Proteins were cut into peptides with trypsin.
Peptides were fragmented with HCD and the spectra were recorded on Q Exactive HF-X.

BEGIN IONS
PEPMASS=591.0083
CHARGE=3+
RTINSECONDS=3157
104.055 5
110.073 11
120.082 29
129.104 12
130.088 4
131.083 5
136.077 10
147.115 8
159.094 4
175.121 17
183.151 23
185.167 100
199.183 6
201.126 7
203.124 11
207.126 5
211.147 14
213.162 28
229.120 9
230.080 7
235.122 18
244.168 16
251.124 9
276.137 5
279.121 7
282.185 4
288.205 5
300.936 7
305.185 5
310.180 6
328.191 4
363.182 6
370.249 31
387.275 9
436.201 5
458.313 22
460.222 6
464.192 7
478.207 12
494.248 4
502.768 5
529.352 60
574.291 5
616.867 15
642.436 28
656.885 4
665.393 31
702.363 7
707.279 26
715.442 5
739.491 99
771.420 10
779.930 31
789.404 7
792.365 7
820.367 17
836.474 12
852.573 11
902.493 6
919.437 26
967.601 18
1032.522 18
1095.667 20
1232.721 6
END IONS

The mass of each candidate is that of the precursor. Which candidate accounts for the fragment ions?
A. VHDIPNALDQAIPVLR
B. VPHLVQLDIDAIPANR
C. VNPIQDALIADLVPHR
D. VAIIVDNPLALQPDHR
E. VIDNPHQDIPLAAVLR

E - VIDNPHQDIPLAAVLR.

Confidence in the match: near certain, 99%
Explained peaks: immonium H 110.073, y1 175.121, int(IP-CO) 183.151, a2 185.167, int(ID-CO) 201.126, int(PH-CO) 207.126, int(IP) 211.147, b2 213.162, int(ID) 229.120, int(DN) 230.080, int(PH) 235.122, int(PLA) 282.185, y2 288.205, b3-H2O 310.180, b3 328.191, int(PHQ) 363.182, y7^2 370.249, y3 387.275, y4 458.313, b8^2 460.222, int(DNPH) 464.192, int(PHQD) 478.207, y5 529.352, y11^2 616.867, y6 642.436, y12-NH3^2 656.885, y12^2 665.393, y7 739.491, y14-NH3^2 771.420, y14^2 779.930, y15^2 836.474, y8 852.573, b8 919.437, y9 967.601, b9 1032.522, y10 1095.667, y11 1232.721